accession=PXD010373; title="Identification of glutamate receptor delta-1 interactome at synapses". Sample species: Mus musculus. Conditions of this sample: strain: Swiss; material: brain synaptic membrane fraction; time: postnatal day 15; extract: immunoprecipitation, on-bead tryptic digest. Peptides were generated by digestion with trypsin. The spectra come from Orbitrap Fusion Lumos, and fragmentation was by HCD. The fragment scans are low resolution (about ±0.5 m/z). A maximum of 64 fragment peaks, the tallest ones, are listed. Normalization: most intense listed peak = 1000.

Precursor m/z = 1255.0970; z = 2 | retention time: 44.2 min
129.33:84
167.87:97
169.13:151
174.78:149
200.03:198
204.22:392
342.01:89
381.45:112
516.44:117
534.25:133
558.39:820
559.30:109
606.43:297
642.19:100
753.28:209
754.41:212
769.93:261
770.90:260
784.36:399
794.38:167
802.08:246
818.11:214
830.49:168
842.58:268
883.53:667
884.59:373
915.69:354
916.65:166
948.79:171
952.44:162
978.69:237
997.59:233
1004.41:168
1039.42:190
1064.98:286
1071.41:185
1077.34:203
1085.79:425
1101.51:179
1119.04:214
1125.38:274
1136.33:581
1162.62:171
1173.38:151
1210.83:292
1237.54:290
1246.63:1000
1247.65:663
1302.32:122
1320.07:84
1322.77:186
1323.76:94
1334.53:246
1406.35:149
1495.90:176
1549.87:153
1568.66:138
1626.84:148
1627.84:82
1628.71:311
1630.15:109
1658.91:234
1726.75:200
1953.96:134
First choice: NIIQHFENSHQYDVPEPGTQR 0.90
Chemical formula: C109H161N33O36
Calculated mass: 2508.1782 Da
Error: +0.5 ppm
Bond coverage: 5 of 20
From protein: Rho guanine nucleotide exchange factor 11 (Arhgef11, Q68FM7)
Explained peaks:
* 200.03 = a2
* 558.39 = y5
* 559.30 = y5 13C
* 606.43 = b5
* 753.28 = b6
* 784.36 = y7
* 883.53 = y8
* 884.59 = y8 13C
* 952.44 = y16 2+
* 978.69 = b8-H2O
* 1626.84 = b13